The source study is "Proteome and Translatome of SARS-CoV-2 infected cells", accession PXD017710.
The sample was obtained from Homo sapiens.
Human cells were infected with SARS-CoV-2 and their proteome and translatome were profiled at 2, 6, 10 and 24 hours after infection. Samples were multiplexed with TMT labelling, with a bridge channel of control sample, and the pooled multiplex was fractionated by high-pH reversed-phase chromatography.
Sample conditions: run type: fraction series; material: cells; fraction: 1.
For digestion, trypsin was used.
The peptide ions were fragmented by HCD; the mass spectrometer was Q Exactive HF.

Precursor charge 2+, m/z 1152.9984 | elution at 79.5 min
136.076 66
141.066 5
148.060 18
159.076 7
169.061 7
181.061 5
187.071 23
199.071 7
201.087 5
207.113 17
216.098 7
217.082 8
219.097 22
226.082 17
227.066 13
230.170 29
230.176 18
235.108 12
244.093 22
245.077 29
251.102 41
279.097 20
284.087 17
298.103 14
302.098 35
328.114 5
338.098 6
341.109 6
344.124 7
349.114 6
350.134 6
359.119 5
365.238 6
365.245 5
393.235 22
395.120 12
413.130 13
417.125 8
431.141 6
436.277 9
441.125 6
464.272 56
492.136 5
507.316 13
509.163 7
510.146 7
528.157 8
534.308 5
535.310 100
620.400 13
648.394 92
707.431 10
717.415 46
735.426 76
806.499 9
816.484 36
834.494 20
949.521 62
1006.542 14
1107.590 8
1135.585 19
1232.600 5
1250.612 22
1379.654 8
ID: (tmt)-YAALSVDGEDENEGEDYAE
Conf.: near certain, 99%
Alternatives: none found
Modified residues: a TMT 6/10/11-plex tag on the N-terminus | Chemical formula: C94[13C]4H142N21[15N]O42 | Theoretical neutral mass: 2303.9757 Da | Bond coverage: 13 of 18 | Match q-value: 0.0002 | Residues whose order the peaks leave open: N12-Y17
Fragment matches:
- 136.076: Imm-Y
- 148.060: y1
- 159.076: GE-CO internal
- 169.061: GE-H2O internal
- 187.071: GE internal
- 201.087: y2-H2O
- 207.113: YA-CO internal
- 216.098: EN-CO internal
- 217.082: ED-CO internal
- 219.097: y2
- 226.082: EN-H2O internal
- 227.066: ED-H2O internal
- 230.170: intact tag
- 235.108: YA internal
- 244.093: EN internal
- 245.077: ED internal
- 251.102: DY-CO internal
- 279.097: DY internal
- 284.087: DGE-H2O internal
- 302.098: DGE internal
- 341.109: DEN-H2O internal
- 350.134: DYA internal
- 359.119: DEN internal
- 365.238: a1
- 393.235: b1
- 417.125: DGED internal
- 431.141: GEDE internal
- 436.277: a2
- 464.272: b2
- 507.316: a3
- 535.310: b3
- 620.400: a4
- 648.394: b4
- 707.431: a5
- 717.415: b5-H2O
- 735.426: b5
- 806.499: a6
- 816.484: b6-H2O
- 834.494: b6
- 949.521: b7
- 1006.542: b8
- 1107.590: a9
- 1135.585: b9
- 1232.600: b10-H2O
- 1250.612: b10
- 1379.654: b11